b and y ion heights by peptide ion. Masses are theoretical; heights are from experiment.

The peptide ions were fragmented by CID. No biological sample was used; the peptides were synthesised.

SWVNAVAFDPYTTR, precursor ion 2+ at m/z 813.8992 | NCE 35
274.12	4	b2
276.17	1	y2
373.19	2	b3
377.21	3	y3
487.23	2	b4
540.28	17	y4
558.27	16	b5
637.33	39	y5
657.34	25	b6
677.34	7	y12++
728.37	19	b7
752.36	57	y6
875.44	19	b8
899.43	64	y7
970.46	100	y8
990.47	14	b9
1069.53	41	y9
1140.57	8	y10
1250.58	3	b11
1254.61	14	y11
1351.63	2	b12
1353.68	3	y12
1452.68	1	b13

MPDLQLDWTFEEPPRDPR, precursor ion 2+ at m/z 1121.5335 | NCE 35
715.35	2	y11++
737.41	22	y6
813.38	16	b7
866.45	5	y7
893.43	2	y14++
949.97	7	y15++
999.46	7	b8
1007.49	24	y16++
1100.51	4	b9
1376.62	2	b11
1429.69	20	y11
1505.66	7	b12
1970.90	100	b16

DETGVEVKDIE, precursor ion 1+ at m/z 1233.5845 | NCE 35
502.21	2	b5
504.27	15	y4
603.33	13	y5
631.26	7	b6
730.33	16	b7
732.38	6	y6
831.45	1	y7
858.42	5	b8
888.47	4	y8
973.45	59	b9
989.51	13	y9
1086.53	100	b10
1118.56	22	y10

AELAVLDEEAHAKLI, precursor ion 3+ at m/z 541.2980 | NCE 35
201.09	9	b2
245.19	2	y2
314.17	6	b3
373.28	2	y3
385.21	7	b4
391.23	1	y7++
444.32	2	y4
455.75	4	y8++
484.28	16	b5
513.27	29	y9++
569.81	23	y10++
581.38	1	y5
589.79	4	b11++
597.36	3	b6
619.34	41	y11++
625.31	3	b12++
652.41	2	y6
654.86	55	y12++
689.35	9	b13++
711.40	100	y13++
712.39	18	b7
745.90	11	b14++
775.92	2	y14++
781.46	3	y7

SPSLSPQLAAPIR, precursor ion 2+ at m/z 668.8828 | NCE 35
272.12	3	b3
288.20	3	y2
385.21	19	b4
433.27	16	y8++
456.29	18	y4
472.24	15	b5
527.33	12	y5
533.32	1	y10++
569.29	2	b6
576.84	4	y11++
625.37	5	y12++
640.41	8	y6
697.35	3	b7
768.47	4	y7
810.44	3	b8
865.53	100	y8
881.47	10	b9
952.51	60	b10
1049.56	5	b11
1065.64	6	y10
1152.67	7	y11
1162.65	2	b12

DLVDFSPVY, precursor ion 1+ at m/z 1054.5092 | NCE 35
378.20	38	y3
443.21	6	b4
465.23	46	y4
590.28	6	b5
612.30	8	y5
677.31	100	b6
727.33	10	y6
774.37	10	b7
826.40	11	y7
873.44	67	b8
939.48	4	y8

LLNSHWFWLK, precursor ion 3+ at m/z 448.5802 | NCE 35
227.18	6	b2
458.75	5	y6++
502.26	4	y7++
559.28	100	y8++
593.34	1	y4
615.82	29	y9++
779.42	2	y5

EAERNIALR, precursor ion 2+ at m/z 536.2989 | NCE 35
175.12	24	y1
201.09	1	b2
288.20	9	y2
330.13	1	b3
357.18	2	b6++
359.24	24	y3
371.74	54	y6++
436.26	5	y7++
449.24	2	b8++
472.32	100	y4
486.23	6	b4
586.37	24	y5
600.27	5	b5
713.36	6	b6
784.39	18	b7
897.48	31	b8